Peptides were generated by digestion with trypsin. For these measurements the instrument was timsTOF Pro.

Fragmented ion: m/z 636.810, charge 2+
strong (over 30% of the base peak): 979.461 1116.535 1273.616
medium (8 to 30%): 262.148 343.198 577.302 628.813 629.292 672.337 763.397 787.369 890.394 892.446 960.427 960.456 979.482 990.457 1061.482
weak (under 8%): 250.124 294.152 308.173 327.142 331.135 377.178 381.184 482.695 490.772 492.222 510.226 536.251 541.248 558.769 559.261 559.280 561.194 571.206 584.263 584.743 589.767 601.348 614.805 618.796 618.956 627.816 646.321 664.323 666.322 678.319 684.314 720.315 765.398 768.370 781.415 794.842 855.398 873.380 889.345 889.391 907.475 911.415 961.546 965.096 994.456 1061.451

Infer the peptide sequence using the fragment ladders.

From precursor m/z 636.810 and charge 2+, the neutral mass comes to 1271.605 Da.

y series, C-terminal end first, starting from the mass of water plus a proton (19.018):
y2 262.148: +243.130 = possibly D + K, or R + S (order not shown)
y3 377.178: +115.030 = D
y5 577.302: +200.124 = possibly L/I + S, or T + V (order not shown)
y6 664.323: +87.021 = S
y7 763.397: +99.074 = V
y8 892.446: +129.049 = E
y9 979.461: +87.015 = S
y10 1116.535: +137.074 = H
Taking the last y ion from MH+ leaves 156.08 = V with the terminal +57.02

b series read N-terminus first; origin at a proton (1.007):
b2 294.152: +293.145 = possibly H + R (order not shown)
b3 381.184: +87.032 = S
b4 510.226: +129.042 = E

Sequence with mass gaps: (+57.02)-VHSEVS{200.124}D{243.130}.

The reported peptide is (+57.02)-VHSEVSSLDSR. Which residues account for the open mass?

200.124 = SL (calculated 200.116)
243.130 = SR (calculated 243.133)
Calculated mass 1271.611 Da; observed 1271.605 Da.

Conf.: 90%
Peak identities: 979.46 is y9+ | 1116.54 is y10+ | 262.15 is y2+ | 892.45 is y8+ | 577.30 is y5+ | 763.40 is y7+ | 664.32 is y6+ | 559.28 is y5-H2O+ | 627.82 is p-H2O++ | 381.18 is b3+ | 492.22 is b4-H2O+ | 294.15 is b2+ | 377.18 is y3+ | 558.77 is y10++ | 510.23 is b4+ | 678.32 is b6-H2O+ | 646.32 is y6-H2O+